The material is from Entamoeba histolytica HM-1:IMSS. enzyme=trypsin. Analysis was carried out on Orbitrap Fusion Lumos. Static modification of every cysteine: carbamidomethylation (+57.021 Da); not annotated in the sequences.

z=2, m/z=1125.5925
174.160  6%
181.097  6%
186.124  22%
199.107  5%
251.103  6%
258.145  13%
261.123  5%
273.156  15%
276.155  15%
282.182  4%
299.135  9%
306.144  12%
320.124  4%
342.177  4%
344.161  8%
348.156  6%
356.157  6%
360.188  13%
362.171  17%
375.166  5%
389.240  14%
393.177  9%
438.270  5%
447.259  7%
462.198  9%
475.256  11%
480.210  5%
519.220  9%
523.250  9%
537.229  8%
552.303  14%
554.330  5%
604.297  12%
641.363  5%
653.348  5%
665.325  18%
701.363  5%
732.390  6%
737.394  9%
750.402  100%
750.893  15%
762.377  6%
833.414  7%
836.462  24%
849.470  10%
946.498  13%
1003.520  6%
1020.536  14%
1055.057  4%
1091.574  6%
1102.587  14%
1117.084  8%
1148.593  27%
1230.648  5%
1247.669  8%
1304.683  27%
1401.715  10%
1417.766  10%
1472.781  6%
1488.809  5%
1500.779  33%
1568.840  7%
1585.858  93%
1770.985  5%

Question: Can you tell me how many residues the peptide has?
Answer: 23 residues long.

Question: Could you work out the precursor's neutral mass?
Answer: Mass (neutral) 2249.170 Da, computed as (m/z − 1.00728) × 2.

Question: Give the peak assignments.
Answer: 276.155 -> y(2)+, 389.240 -> y(3)+, 552.303 -> y(4)+, 653.348 -> y(5)+, 750.402 -> y(6)+, 849.470 -> y(7)+, 1020.536 -> y(9)+, 1091.574 -> y(10)+, 1148.593 -> y(11)+, 1247.669 -> y(12)+, 1304.683 -> y(13)+, 1417.766 -> y(14)+, 1488.809 -> y(15)+, 1585.858 -> y(16)+, 1770.985 -> y(18)+, 306.144 -> b(3)+, 393.177 -> b(4)+, 480.210 -> b(5)+, 537.229 -> b(6)+, 665.325 -> b(7)+, 762.377 -> b(8)+, 833.414 -> b(9)+, 946.498 -> b(10)+, 1003.520 -> b(11)+, 1102.587 -> b(12)+, 1230.648 -> b(14)+, 1401.715 -> b(16)+, 701.363 -> b(16)++, 1500.779 -> b(17)+, 750.893 -> b(17)++, 258.145 -> y(2)-H2O+, 732.390 -> y(6)-H2O+, 1568.840 -> y(16)-NH3+, 375.166 -> b(4)-H2O+, 462.198 -> b(5)-H2O+, 519.220 -> b(6)-H2O+, 1472.781 -> a(17)+, 1117.084 -> p-NH3++, 181.097 -> internal PT-H2O, 186.124 -> internal GK, 199.107 -> internal PT, 251.103 -> internal YS, 273.156 -> internal SGK, 282.182 -> internal PAL, 342.177 -> internal AGNV, 344.161 -> internal PTY-H2O, 360.188 -> internal SSGK, 362.171 -> internal PTY, 438.270 -> internal PALGV, 475.256 -> internal PTYI, 604.297 -> internal PTYIE

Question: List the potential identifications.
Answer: AAYSSGKPALGVGAGNVPTYIEK
Posterior probability: 99%

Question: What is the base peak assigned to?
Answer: At m/z 750.402 the ion is y(6)+, which denotes the last 6 residues (PTYIEK), charge 1+.

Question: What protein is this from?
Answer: Aldehyde-alcohol dehydrogenase 2 (ADH2, Q24803), residues 207 to 229; number of other genes with the same peptide: 2.